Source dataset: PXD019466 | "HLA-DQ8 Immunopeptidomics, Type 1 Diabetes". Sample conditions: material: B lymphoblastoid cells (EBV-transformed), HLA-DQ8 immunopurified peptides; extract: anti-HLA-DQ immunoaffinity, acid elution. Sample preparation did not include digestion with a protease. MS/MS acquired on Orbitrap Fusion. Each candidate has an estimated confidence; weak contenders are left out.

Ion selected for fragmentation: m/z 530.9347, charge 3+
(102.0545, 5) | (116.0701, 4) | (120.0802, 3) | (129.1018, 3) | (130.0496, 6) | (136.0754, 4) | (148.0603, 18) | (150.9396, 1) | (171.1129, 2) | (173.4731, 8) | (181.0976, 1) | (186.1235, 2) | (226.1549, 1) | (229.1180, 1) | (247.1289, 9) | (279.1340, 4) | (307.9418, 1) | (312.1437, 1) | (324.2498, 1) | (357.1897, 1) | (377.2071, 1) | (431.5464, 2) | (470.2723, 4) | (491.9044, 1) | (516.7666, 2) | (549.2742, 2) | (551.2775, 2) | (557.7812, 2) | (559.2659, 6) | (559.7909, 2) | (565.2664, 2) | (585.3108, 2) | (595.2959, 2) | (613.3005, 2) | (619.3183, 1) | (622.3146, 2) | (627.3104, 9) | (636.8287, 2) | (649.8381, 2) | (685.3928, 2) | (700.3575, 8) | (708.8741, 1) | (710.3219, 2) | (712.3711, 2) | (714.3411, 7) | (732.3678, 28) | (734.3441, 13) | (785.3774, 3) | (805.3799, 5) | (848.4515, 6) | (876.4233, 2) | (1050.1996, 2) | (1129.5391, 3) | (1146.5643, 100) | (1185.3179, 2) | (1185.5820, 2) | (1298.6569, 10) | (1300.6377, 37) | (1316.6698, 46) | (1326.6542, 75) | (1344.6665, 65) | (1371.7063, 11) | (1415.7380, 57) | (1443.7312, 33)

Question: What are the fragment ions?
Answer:
* 102.05 = E immonium
* 120.08 = F immonium
* 130.05 = y(1)-H2O
* 148.06 = y(1)
* 229.12 = y(2)-H2O
* 247.13 = y(2)
* 357.19 = b(3)
* 470.27 = b(4)
* 516.77 = b(9)²⁺
* 622.31 = b(11)²⁺
* 732.37 = b(6)
* 1129.54 = b(10)-NH3
* 1146.56 = b(10)
* 1316.67 = a(12)
* 1326.65 = b(12)-H2O
* 1344.67 = b(12)
* 1415.74 = a(13)
* 1443.73 = b(13)

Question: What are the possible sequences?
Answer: AREIFDSRGNPTVE
Assignment confidence: secure
Close rivals: none found

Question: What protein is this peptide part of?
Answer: Alpha-enolase (ENO1, P06733), residues 8 to 21.

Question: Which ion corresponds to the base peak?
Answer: m/z 1146.5643: b(10), the first 10 residues (AREIFDSRGN), charge 1+.

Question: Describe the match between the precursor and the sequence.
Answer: Expected m/z 530.9339; deviation +1.6 ppm.

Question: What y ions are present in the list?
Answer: y1 and y2.